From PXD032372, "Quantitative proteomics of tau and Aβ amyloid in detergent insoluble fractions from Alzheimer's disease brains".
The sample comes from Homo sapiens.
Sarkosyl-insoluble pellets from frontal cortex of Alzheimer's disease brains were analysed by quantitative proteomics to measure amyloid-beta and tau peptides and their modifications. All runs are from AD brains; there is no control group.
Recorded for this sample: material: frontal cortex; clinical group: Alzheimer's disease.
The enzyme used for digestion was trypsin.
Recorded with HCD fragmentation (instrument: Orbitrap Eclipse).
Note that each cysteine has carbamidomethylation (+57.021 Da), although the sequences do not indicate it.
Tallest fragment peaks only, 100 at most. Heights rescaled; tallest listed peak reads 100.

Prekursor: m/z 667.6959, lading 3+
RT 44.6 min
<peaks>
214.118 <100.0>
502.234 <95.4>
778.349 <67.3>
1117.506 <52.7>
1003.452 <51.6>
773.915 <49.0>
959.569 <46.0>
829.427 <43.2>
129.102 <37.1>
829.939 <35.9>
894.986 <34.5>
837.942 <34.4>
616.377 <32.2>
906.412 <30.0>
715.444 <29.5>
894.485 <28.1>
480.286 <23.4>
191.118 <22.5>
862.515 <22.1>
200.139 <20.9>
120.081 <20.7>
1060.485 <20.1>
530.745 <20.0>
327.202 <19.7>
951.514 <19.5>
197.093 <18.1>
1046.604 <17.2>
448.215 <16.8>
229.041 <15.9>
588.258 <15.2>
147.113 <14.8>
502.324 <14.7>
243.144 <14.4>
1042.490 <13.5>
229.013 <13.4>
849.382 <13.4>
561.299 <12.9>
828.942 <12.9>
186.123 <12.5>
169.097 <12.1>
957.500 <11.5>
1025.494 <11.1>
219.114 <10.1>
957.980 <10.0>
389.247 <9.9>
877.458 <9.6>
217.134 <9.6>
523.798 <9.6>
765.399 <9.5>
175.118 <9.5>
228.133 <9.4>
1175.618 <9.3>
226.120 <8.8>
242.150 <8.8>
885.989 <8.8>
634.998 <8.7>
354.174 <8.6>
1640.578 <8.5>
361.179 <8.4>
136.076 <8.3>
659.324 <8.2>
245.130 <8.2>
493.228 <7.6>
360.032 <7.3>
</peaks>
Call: VNIQGGKEESPFVNINKK
Estimated confidence: 99%
PTMs: none
Elemental formula: C88H145N25O28
Error: -1.6 ppm
Explained intensity: 52%
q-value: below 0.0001
Source protein: Band 4.1-like protein 4B (EPB41L4B, Q9H329)
Protein positions: 623-640
Taxon: Homo sapiens
Measured neutral mass: 2000.066 Da
Peak assignments: 214.118 [b_2], 773.915 [y_14^2+], 959.569 [y_8], 829.427 [y_15-17^2+], 129.102 [y_1-18], 894.986 [y_16^2+ 13C], 837.942 [y_15^2+], 616.377 [y_5], 715.444 [y_6], 894.485 [y_16^2+], 480.286 [y_8^2+], 862.515 [y_7], 200.139 [internal-NI-28], 120.081 [immonium F], 327.202 [b_3], 951.514 [y_17^2+], 197.093 [b_2-17], 1046.604 [y_9], 147.113 [y_1], 243.144 [internal-NK], 828.942 [y_15-18^2+], 186.123 [a_2], 1025.494 [b_10-17], 389.247 [y_3], 217.134 [internal-PF-28], 523.798 [y_9^2+], 765.399 [y_14-17^2+], 228.133 [internal-NI], 242.150 [internal-IQ], 245.130 [internal-PF]
Looks chimeric with: AFGGPGAGCISEGR (2+, m/z 668.31): 175.118 [y_1], 219.114 [b_2], 448.215 [y_4], 561.299 [y_5], 778.349 [y_7], 849.382 [y_8], 906.412 [y_9], 1060.485 [y_11], 1117.506 [y_12]